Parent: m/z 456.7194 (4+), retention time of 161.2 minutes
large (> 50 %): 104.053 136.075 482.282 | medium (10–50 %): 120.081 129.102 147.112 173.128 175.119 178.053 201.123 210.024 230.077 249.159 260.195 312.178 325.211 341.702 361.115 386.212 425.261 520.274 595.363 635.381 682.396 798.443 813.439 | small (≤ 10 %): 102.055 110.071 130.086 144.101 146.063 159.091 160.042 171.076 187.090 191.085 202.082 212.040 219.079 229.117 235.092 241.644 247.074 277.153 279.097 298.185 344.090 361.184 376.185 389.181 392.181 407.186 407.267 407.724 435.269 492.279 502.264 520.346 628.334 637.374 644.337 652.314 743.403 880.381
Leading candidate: KYDLMNDMMSLGIHR, firm
Elemental formula: C77H126N22O23S3; Mass error: -2.4 ppm; Cleavages seen: 10 of 14; Protein match: 2-methoxy-6-polyprenyl-1,4-benzoquinol methylase, mitochondrial (Coq5, Q9CXI0); Position in protein: 78-92; Species: Mus musculus; Residues whose order the peaks leave open: K1-D3, M5-D7
Interpreted peaks:
104.053 immonium M
110.071 immonium H
136.075 immonium Y
173.128 int(SL-CO)
175.119 y1
191.085 int(MS-CO)
201.123 int(SL)
202.082 int(ND-CO)
219.079 int(MS)
229.117 int(DL)
230.077 int(ND)
241.644 y4 2+
247.074 int(DM)
279.097 int(YD)
298.185 y5 2+
312.178 y2
341.702 y6 2+
361.115 int(MND)
389.181 b3-H2O
392.181 int(YDL)
407.186 b3
425.261 y3
482.282 y4
492.279 a4
502.264 b4-H2O
520.274 b4
595.363 y5
682.396 y6
813.439 y7
880.381 b7

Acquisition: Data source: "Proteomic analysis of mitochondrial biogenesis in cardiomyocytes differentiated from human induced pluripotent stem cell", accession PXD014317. Species listed for the study: Homo sapiens and Mus musculus. Sample conditions: material: heart; time: adult (90 days); extract: mitochondria-enriched protein extract. Enzyme used for proteolysis: trypsin. Recorded on Q Exactive.